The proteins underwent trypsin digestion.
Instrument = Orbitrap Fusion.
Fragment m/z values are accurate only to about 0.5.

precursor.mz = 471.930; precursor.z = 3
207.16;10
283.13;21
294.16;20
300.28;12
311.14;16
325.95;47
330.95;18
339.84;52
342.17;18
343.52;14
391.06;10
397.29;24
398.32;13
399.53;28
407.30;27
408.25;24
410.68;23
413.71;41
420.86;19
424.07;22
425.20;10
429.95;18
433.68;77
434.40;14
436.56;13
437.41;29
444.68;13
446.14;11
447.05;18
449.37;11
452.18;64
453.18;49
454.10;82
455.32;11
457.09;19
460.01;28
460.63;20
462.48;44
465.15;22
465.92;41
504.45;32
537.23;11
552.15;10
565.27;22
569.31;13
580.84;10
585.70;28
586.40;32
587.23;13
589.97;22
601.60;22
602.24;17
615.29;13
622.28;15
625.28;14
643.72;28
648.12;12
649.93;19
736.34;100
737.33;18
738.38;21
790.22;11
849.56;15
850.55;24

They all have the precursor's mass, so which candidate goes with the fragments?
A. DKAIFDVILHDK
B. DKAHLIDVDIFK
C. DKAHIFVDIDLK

DKAHLIDVDIFK, listed as B.

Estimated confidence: firm, 99%
What each peak is:
b5++	283.13
y2+	294.16
b6++	339.84
b7++	397.29
y3+	407.30
y11+++	433.68
b8++	447.05
b4+	452.18
prec-H2O+++	465.92
b9++	504.45
b5+	565.27
y10++	585.70
y11++	649.93
y6+	736.34
y6+ 13C	737.33
y7+	849.56